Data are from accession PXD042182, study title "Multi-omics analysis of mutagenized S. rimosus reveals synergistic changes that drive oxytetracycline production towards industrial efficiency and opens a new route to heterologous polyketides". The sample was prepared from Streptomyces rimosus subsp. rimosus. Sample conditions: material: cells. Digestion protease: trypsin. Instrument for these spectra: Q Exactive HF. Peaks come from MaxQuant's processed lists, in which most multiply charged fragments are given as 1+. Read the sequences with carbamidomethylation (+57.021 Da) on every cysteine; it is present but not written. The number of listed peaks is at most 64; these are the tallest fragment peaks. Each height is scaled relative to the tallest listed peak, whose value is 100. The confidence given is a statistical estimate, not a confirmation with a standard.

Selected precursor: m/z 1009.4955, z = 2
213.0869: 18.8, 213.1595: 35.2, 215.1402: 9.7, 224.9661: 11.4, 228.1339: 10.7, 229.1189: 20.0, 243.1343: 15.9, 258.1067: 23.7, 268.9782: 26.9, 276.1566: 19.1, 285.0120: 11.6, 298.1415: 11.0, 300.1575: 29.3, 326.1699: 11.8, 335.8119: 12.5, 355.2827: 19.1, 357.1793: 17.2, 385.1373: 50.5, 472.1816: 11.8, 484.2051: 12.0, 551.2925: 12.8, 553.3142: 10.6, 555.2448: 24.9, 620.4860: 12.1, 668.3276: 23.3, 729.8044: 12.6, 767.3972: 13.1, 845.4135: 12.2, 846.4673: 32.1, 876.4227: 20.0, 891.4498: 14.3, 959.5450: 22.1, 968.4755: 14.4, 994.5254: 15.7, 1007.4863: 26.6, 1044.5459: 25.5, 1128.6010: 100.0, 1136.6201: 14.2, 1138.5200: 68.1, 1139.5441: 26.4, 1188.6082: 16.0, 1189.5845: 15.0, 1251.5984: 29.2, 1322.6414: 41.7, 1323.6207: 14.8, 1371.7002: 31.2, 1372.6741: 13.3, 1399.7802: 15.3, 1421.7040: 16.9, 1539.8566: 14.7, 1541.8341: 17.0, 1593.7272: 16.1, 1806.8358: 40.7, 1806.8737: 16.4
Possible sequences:
#1 VLPDGDVAIMMVEAEATEK	near certain, 99%
PTMs: none
Elemental formula: C86H144N20O31S2
Theoretical neutral mass: 2016.9748 Da
Mass error: +0.8 ppm
Share of listed intensity explained: 35%
Backbone bonds with an ion: 9 of 18
From protein: Polyribonucleotide nucleotidyltransferase (pnp, A0ABY3YWZ8)
Position in protein: 190-208
Observed mass: 2016.976 Da
Ion assignments: y10+ 1138.5200, int(PDGD) 385.1373, y12+ 1322.6414, b2+ 213.1595, int(VEA) 300.1575, y11+ 1251.5984, y9+ 1007.4863, int(PDGDVA) 555.2448, y8+ 876.4227, y2+ 276.1566, y13+ 1421.7040, y15+ 1593.7272, b8+ 767.3972, int(PDGDV) 484.2051, int(LPD) 326.1699